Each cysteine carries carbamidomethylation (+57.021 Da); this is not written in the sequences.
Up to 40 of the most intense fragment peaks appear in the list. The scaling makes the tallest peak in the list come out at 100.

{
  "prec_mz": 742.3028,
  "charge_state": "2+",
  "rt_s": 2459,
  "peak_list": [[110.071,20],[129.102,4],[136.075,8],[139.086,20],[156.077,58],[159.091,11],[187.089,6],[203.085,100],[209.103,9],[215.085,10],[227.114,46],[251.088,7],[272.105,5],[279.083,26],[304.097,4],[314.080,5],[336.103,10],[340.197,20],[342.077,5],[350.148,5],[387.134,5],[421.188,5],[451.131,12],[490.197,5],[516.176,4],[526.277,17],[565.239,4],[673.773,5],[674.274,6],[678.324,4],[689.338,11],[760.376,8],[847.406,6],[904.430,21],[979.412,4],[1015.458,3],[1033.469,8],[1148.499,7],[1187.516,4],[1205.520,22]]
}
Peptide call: M[Oxidation]MGDEGSAYWIAH (confidence 0.60); else MM[Oxidation]GDEGSAYWIAH (confidence 0.35)
The doubt is over which residue is modified.
Organism: Homo sapiens | Precursor neutral mass: 1482.591 Da
Marked peaks (best match):
- y1, 156.077
- y2, 227.114
- y3, 340.197
- y4, 526.277
- y5, 689.338
- y6, 760.376
- y7, 847.406
- y8, 904.430
- y9, 1033.469
- y10, 1148.499
- y11, 1205.520
- b2, 279.083
- b3, 336.103
- b4, 451.131
- y2-H2O, 209.103
- y9-H2O, 1015.458
- y11-H2O, 1187.516
- b2-CH4SO, 215.085
- b3-CH4SO, 272.105
- b4-CH4SO, 387.134
- b5-CH4SO, 516.176
- a2, 251.088
- internal MGD, 304.097
- internal YW, 350.148
- internal AYW, 421.188
- H immonium, 110.071
- Y immonium, 136.075
- W immonium, 159.091

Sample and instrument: Biological source: Homo sapiens. The fragments were produced by HCD.